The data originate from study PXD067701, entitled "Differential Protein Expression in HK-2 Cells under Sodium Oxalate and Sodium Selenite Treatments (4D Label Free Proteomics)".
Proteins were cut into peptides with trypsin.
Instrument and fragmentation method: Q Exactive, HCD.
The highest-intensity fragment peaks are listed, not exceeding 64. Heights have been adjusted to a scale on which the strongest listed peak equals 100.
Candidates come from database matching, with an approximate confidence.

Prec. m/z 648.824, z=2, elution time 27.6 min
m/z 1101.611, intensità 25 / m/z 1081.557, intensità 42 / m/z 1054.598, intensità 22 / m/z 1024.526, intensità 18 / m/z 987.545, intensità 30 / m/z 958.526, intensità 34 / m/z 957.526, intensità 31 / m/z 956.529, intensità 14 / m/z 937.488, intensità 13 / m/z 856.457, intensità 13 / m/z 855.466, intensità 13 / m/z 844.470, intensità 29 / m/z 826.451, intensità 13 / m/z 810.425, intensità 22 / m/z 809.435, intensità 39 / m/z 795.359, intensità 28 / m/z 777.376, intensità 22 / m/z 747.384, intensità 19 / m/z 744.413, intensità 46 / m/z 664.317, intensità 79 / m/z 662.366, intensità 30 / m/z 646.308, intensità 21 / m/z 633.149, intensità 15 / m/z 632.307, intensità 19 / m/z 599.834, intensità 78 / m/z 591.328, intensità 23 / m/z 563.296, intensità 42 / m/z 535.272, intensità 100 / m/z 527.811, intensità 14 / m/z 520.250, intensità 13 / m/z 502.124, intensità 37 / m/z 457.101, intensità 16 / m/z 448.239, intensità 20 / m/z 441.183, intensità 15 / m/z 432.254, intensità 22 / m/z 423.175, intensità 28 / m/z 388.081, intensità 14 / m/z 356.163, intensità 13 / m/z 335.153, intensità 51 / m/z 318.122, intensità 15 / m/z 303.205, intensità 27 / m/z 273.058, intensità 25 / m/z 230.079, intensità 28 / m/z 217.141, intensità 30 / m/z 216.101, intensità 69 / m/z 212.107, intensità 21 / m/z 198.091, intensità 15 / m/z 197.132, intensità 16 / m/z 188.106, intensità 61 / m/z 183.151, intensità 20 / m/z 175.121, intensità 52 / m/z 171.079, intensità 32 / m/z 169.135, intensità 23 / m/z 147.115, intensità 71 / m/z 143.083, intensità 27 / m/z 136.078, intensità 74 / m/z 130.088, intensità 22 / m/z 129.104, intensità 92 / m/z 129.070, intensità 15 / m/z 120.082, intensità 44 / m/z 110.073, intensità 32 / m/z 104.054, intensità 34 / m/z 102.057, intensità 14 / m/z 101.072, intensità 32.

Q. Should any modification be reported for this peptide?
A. Negative.

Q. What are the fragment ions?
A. 101.072 (imm. Q), 102.057 (imm. E), 104.054 (imm. M), 120.082 (imm. F), 129.104 (y1-H2O), 130.088 (y1-NH3), 147.115 (y1), 188.106 (a2), 198.091 (b2-H2O), 216.101 (b2), 303.205 (y3), 432.254 (y4), 563.296 (y5), 662.366 (y6), 809.435 (y7), 937.488 (y8), 1024.526 (y9), 1081.557 (y10)

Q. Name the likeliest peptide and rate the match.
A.
- NTGSQFVMEGVK [secure, 99%]

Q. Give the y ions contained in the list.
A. y1, y3, y4, y5, y6, y7, y8, y9 and y10.